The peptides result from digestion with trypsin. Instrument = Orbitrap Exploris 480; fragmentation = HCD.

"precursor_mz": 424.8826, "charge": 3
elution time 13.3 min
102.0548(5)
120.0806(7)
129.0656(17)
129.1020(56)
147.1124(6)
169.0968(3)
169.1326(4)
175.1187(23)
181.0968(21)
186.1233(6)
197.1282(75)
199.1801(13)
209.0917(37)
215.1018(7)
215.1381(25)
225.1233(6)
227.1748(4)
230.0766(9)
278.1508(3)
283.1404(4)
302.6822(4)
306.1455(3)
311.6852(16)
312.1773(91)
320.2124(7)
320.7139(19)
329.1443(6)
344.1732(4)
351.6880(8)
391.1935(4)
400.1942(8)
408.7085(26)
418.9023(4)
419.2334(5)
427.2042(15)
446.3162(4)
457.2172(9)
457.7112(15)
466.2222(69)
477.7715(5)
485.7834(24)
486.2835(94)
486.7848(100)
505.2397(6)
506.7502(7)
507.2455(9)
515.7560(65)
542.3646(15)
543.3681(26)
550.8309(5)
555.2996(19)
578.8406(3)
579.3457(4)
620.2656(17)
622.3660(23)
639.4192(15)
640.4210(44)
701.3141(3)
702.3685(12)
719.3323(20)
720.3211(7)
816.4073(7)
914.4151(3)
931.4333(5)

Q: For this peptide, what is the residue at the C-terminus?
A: Arginine, symbol R.

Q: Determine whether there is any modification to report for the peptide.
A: Nope.

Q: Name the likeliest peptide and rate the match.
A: EIVDNFKDHR (near certain)

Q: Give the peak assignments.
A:
| m/z | ion |
|---|---|
| 102.0548 | a1 |
| 120.0806 | immonium F |
| 175.1187 | y1 |
| 215.1381 | a2 |
| 225.1233 | b2-H2O |
| 278.1508 | y4++ |
| 312.1773 | y2 |
| 329.1443 | VDN internal |
| 344.1732 | y8+++ |
| 351.6880 | y5++ |
| 400.1942 | y6-NH3++ |
| 408.7085 | y6++ |
| 427.2042 | y3 |
| 457.2172 | y7-H2O++ |
| 457.7112 | y7-NH3++ |
| 466.2222 | y7++ |
| 505.2397 | DNFK internal |
| 506.7502 | y8-H2O++ |
| 507.2455 | y8-NH3++ |
| 515.7560 | y8++ |
| 555.2996 | y4 |
| 701.3141 | b6-NH3 |
| 702.3685 | y5 |
| 816.4073 | y6 |
| 914.4151 | y7-NH3 |
| 931.4333 | y7 |